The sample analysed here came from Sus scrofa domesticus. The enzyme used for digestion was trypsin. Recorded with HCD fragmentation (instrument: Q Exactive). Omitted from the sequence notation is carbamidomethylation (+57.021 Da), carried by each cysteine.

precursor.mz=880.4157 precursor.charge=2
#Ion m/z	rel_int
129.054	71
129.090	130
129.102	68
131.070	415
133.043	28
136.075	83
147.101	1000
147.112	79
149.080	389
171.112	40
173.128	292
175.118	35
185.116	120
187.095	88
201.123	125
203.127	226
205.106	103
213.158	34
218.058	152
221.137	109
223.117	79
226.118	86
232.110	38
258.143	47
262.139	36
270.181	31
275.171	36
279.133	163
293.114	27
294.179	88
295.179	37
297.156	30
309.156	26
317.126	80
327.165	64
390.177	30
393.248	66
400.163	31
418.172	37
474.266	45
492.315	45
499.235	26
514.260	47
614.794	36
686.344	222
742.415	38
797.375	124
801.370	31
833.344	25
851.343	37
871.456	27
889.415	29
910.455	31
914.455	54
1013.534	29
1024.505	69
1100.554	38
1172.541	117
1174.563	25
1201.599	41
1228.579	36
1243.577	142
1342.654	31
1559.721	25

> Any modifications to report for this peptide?
No modification to report.

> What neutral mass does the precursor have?
The neutral mass is 1758.817 Da, from (m/z − 1.00728) × 2.

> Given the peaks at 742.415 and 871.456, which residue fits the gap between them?
The difference is 129.041, which corresponds to glutamate (E), residue mass 129.043.

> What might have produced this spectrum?
TVGCVAGDEESYVVFK 99%

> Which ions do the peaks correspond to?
[(173.13, "a2"), (1243.58, "y11"), (201.12, "b2"), (1172.54, "y10"), (294.18, "y2"), (136.08, "Imm-Y"), (317.13, "internal-VGC"), (147.11, "y1"), (129.10, "y1-H2O"), (393.25, "y3"), (258.14, "b3"), (492.32, "y4"), (742.42, "y6"), (418.17, "b4"), (1342.65, "y12"), (400.16, "b4-H2O"), (390.18, "a4"), (133.04, "Imm-C(cam)"), (871.46, "y7"), (499.24, "b5-H2O")]